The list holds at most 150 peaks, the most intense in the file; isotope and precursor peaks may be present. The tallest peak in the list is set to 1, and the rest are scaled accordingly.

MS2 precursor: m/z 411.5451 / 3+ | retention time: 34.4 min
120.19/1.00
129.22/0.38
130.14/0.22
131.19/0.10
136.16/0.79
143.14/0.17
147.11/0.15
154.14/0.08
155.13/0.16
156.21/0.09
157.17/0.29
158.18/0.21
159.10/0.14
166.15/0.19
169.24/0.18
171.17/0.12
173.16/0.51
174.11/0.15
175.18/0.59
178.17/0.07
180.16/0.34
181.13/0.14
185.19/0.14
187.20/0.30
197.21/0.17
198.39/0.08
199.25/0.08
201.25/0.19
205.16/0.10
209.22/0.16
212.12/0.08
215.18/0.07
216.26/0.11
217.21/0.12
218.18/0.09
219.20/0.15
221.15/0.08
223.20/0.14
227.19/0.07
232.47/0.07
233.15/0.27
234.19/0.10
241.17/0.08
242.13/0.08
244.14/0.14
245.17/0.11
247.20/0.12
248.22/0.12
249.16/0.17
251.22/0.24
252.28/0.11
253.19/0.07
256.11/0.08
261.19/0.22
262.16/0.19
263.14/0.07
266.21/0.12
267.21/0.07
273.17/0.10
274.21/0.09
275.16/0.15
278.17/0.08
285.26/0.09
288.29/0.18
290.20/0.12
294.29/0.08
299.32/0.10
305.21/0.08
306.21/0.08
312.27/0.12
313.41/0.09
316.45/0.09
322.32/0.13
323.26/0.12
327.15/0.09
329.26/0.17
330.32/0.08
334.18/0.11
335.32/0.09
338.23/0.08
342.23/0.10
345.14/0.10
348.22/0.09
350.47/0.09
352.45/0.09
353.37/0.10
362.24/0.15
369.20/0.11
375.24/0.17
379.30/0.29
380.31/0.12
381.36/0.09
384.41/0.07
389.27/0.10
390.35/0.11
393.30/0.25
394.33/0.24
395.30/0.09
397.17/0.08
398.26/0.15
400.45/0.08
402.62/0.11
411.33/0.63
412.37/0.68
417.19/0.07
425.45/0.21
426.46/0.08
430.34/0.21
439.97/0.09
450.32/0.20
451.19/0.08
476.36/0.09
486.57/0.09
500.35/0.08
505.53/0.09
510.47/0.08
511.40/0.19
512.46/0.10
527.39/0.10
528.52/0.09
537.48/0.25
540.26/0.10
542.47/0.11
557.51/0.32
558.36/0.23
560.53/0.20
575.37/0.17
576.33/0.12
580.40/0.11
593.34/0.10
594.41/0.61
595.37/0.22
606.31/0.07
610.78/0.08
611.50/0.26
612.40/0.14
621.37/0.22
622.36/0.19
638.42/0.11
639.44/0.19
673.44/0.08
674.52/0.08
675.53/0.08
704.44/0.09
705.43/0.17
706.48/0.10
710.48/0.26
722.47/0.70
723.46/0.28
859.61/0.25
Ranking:
1. IM[+15.9949]IHQGSAGFR, 99%
Molecular formula: C53H85N17O15S
Matched intensity: 21%
Source protein: ATP-dependent Clp protease proteolytic subunit (clpP, Q9RSZ7)
Residues: 123-133
Organism: Deinococcus radiodurans
Precursor neutral mass: 1231.613 Da
Order taken from the database: G6-S7
Peak labels: 175.18 -> y(1), 322.32 -> y(2), 379.30 -> y(3), 450.32 -> y(4), 594.41 -> y(6), 722.47 -> y(7), 430.34 -> y(8) 2+, 560.53 -> y(10) 2+, 261.19 -> b(2), 511.40 -> b(4), 639.44 -> b(5), 120.19 -> immonium F, 451.19 -> y(4) isotope, 595.37 -> y(6) isotope, 723.46 -> y(7) isotope

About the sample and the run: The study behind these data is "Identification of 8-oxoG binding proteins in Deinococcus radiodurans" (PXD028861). This sample is of Deinococcus radiodurans R1 = ATCC 13939 = DSM 20539 origin. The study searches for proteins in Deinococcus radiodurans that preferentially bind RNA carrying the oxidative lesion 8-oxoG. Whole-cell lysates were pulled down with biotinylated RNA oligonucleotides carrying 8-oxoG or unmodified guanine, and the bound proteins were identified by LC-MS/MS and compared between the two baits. Sample conditions: strain: R1 (ATCC 13939); material: whole-cell lysate; genotype: wild type; treatment: 8-oxoG-modified RNA bait; medium: TGY; time: harvested at OD600 0.8; extract: RNA affinity pull-down eluate. Protease: trypsin. Fragmentation = HCD. The fragment scans are low resolution (about ±0.5 m/z).